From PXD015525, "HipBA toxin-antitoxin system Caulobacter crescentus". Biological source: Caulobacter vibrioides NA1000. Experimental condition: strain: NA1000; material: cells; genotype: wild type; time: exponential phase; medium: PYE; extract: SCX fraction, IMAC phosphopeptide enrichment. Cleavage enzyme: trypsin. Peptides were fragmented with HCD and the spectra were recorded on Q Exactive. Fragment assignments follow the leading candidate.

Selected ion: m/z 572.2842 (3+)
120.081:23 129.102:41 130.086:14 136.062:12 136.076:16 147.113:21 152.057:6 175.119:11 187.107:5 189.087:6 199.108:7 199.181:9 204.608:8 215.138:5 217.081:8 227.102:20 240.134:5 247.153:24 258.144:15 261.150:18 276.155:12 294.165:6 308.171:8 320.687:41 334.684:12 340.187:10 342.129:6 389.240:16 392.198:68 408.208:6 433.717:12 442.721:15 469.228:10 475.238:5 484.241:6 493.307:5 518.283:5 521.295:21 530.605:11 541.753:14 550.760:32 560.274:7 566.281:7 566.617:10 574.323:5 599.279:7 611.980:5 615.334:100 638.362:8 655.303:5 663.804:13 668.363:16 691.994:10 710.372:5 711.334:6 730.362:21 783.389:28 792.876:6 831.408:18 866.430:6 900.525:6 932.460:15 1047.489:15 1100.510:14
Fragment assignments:
147.113,y1+
276.155,y2+
389.240,y3+
518.283,y4+
615.334,y5+
308.171,y5++
730.362,y6+
831.408,y7+
932.460,y8+
1047.489,y9+
711.334,y12++
294.165,b2+
408.208,b3+
204.608,b3++
521.295,b4+
261.150,b4++
668.363,b5+
334.684,b5++
783.389,b6+
392.198,b6++
442.721,b7++
1100.510,b9+
550.760,b9++
599.279,b10++
663.804,b11++
129.102,y1-H2O+
130.086,y1-NH3+
258.144,y2-H2O+
866.430,b7-H2O+
433.717,b7-H2O++
484.241,b8-H2O++
541.753,b9-H2O++
566.281,precursor-H2O+++
189.087,internal DT-CO
199.108,internal PE-CO
217.081,internal DT
227.102,internal PE
340.187,internal PEI
342.129,internal DPE
469.228,internal PEIE
120.081,immonium F
566.617,precursor-H2O+++ 13C
Best match: HRNLFDTTDPEIEK, firm
Mods: none | Chemical formula: C74H115N21O26 | Bond coverage: 12 of 13 | Protein: Metal-dependent hydrolase (CCNA_01406, A0A0H3C6G1) | Residues: 148-161 | Residues the ladder does not order: H1-R2